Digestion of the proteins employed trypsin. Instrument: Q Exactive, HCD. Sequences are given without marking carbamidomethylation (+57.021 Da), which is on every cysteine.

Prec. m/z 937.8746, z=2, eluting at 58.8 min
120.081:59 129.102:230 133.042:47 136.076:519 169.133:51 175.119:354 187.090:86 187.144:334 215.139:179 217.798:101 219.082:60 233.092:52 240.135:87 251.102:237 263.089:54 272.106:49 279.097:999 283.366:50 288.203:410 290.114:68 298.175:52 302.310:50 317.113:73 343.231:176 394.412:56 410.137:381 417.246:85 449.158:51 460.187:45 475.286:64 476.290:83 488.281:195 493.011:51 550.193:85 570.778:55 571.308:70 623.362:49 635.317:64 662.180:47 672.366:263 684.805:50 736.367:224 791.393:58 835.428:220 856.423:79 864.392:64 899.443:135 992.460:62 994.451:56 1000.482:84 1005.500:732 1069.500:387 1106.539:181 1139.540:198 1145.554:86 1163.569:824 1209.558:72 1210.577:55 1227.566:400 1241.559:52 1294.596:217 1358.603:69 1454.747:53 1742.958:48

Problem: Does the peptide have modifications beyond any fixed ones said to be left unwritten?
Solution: Yes. What should be reported: oxidation on M4 and oxidation on M11.

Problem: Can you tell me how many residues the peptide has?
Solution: Length: 15 residues.

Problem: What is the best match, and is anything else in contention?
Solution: YDMM(+15.99)GTCTYTM(+15.99)AELR 98%

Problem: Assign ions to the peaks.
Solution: 175.12 is y1, 288.20 is y2, 417.25 is y3, 488.28 is y4, 635.32 is y5, 736.37 is y6, 1000.48 is y8, 279.10 is b2, 410.14 is b3, 672.37 is y6-CH4SO, 835.43 is y7-CH4SO, 550.19 is b5-CH4SO, 251.10 is a2, 133.04 is imm. C(cam), 136.08 is imm. Y